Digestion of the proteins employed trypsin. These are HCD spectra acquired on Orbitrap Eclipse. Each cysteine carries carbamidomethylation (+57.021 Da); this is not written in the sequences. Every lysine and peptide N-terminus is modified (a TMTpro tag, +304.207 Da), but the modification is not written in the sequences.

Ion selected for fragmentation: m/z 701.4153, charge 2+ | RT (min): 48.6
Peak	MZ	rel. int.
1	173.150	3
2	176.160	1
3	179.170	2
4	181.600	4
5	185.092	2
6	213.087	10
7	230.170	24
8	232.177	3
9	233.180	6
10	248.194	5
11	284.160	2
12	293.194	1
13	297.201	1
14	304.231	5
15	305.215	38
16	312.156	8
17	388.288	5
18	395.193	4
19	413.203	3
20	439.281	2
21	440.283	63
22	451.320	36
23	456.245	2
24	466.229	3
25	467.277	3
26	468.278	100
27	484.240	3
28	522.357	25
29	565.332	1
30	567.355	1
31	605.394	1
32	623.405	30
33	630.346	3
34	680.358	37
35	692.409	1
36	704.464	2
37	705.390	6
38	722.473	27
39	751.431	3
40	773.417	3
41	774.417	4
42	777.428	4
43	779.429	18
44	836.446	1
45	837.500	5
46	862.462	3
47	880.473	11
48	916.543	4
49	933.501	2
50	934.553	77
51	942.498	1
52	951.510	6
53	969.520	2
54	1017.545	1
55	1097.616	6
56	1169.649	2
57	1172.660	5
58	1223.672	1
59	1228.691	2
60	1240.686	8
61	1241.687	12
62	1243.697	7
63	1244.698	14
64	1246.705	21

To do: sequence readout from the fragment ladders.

The neutral mass is 1400.816 Da for the 2+ precursor at m/z 701.4153.

y series, read from the C-terminus, starting from water plus a proton (19.018):
y1 451.320: +432.302 = K(+304.21)
y2 522.357: +71.037 = A
y3 623.405: +101.048 = T
y4 722.473: +99.068 = V
y5 837.500: +115.027 = D
y6 934.553: +97.053 = P
The last y ion falls 467.27 short of MH+, which corresponds to Y with the terminal +304.21

We read the b series from the N-terminus, starting from a proton (1.007):
b1 468.278: +467.271 = Y with the terminal +304.21
b2 565.332: +97.054 = P
b3 680.358: +115.026 = D
b4 779.429: +99.071 = V
b5 880.473: +101.044 = T
b6 951.510: +71.037 = A
Remaining mass between the last b ion and MH+ - H2O: 432.30 = K(+304.21)

Result: YPDVTAK, 1400.816 Da (calculated).

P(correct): 0.99
Fragment ions:
b1 468.28
y6 934.55
a1 440.28
cleaved tag 305.22
b3 680.36
y1 451.32
y3 623.41
y4 722.47
y2 522.36
b4 779.43
b5 880.47
int(PD) 213.09
int(PDV) 312.16
b6 951.51
y5 837.50
y6-H2O 916.54
int(PDVT) 413.20
int(PDVTA) 484.24
a4 751.43
b5-H2O 862.46
b6-H2O 933.50
y4-H2O 704.46
int(PD-CO) 185.09
p-H2O^2+ 692.41
b2 565.33
y3-H2O 605.39